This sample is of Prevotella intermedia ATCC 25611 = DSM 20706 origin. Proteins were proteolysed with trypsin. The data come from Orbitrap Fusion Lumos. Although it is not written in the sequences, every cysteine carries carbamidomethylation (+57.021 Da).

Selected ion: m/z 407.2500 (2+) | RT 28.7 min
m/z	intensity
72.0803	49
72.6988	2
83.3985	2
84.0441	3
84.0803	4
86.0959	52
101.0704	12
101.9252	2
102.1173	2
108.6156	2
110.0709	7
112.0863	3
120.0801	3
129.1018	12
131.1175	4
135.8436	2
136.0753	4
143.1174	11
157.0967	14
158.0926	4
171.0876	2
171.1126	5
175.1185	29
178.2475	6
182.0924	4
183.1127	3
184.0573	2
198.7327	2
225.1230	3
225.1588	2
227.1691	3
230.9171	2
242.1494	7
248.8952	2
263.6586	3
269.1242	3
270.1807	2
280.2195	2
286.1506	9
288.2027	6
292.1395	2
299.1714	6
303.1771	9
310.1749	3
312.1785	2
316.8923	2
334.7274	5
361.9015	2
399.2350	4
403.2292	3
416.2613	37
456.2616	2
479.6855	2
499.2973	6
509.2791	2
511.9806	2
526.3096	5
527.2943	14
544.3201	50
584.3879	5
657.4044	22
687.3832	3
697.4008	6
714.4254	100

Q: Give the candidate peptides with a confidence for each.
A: VGLQLQR, confident

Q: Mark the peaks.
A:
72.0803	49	imm(V)
72.6988	2	n/a
83.3985	2	n/a
84.0441	3	imm(Q-NH3)
84.0803	4	n/a
86.0959	52	imm(L/I)
101.0704	12	imm(Q)
101.9252	2	n/a
102.1173	2	n/a
108.6156	2	n/a
110.0709	7	n/a
112.0863	3	imm(R-NH3)
120.0801	3	n/a
129.1018	12	a2+
131.1175	4	n/a
135.8436	2	n/a
136.0753	4	n/a
143.1174	11	internal GL-CO
157.0967	14	b2+
158.0926	4	y1-NH3+
171.0876	2	n/a
171.1126	5	internal GL
175.1185	29	y1+
178.2475	6	n/a
182.0924	4	n/a
183.1127	3	n/a
184.0573	2	n/a
198.7327	2	n/a
225.1230	3	n/a
225.1588	2	n/a
227.1691	3	n/a
230.9171	2	n/a
242.1494	7	internal LQ
248.8952	2	n/a
263.6586	3	n/a
269.1242	3	n/a
270.1807	2	b3+
280.2195	2	n/a
286.1506	9	y2-NH3+
288.2027	6	n/a
292.1395	2	n/a
299.1714	6	internal GLQ
303.1771	9	y2+
310.1749	3	n/a
312.1785	2	n/a
316.8923	2	n/a
334.7274	5	n/a
361.9015	2	n/a
399.2350	4	y3-NH3+
403.2292	3	n/a
416.2613	37	y3+
456.2616	2	n/a
479.6855	2	n/a
499.2973	6	n/a
509.2791	2	n/a
511.9806	2	n/a
526.3096	5	y4-H2O+
527.2943	14	y4-NH3+
544.3201	50	y4+
584.3879	5	n/a
657.4044	22	y5+
687.3832	3	n/a
697.4008	6	y6-NH3+
714.4254	100	y6+